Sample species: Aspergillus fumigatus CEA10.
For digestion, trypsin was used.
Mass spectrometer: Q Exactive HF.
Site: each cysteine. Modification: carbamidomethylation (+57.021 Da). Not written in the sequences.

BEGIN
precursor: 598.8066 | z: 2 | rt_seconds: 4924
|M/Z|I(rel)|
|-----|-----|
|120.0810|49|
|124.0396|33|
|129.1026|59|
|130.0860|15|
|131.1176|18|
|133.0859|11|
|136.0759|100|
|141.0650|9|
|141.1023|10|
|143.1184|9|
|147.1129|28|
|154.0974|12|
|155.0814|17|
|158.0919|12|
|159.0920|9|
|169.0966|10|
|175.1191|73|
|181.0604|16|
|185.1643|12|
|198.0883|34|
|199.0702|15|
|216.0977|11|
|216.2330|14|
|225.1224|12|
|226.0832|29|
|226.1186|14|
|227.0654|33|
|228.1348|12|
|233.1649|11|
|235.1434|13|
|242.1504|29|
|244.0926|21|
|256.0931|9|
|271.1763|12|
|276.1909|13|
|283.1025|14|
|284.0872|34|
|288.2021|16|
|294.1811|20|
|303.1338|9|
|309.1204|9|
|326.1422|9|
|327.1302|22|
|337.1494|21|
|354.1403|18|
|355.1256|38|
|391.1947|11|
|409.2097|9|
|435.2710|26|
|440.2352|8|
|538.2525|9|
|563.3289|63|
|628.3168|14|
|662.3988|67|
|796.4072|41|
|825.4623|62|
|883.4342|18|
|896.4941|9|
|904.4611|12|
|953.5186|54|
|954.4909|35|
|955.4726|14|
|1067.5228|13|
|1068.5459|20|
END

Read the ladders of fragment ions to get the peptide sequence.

Charge 2+ and m/z 598.8066 put the neutral mass of the precursor at 1195.599 Da.

Reading the y ions from the C-terminus, with water plus a proton (19.018) as the start:
y1 175.1191: +156.1013 = R
y2 288.2021: +113.0830 = L/I
y3 435.2710: +147.0689 = F
y4 563.3289: +128.0579 = Q
y5 662.3988: +99.0699 = V
y6 825.4623: +163.0635 = Y
y7 896.4941: +71.0318 = A
y8 953.5186: +57.0245 = G
y9 1068.5459: +115.0273 = D
Step from the final y ion to the whole peptide (MH+): 128.06 = Q

Assigned peptide QDGAYVQFLR, theoretical mass 1195.599 Da. Note that the steps do not separate L from I.

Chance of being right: 0.99
What each peak is: 120.0810 = immonium F, 136.0759 = immonium Y, 158.0919 = y1-NH3, 175.1191 = y1, 216.0977 = a2, 226.0832 = b2-H2O, 227.0654 = b2-NH3, 228.1348 = internal-VQ, 244.0926 = b2, 271.1763 = y2-NH3, 283.1025 = b3-H2O, 284.0872 = b3-NH3, 288.2021 = y2, 354.1403 = b4-H2O, 355.1256 = b4-NH3, 391.1947 = internal-YVQ, 435.2710 = y3, 440.2352 = y7-NH3^2, 563.3289 = y4, 662.3988 = y5, 825.4623 = y6, 896.4941 = y7, 953.5186 = y8, 1068.5459 = y9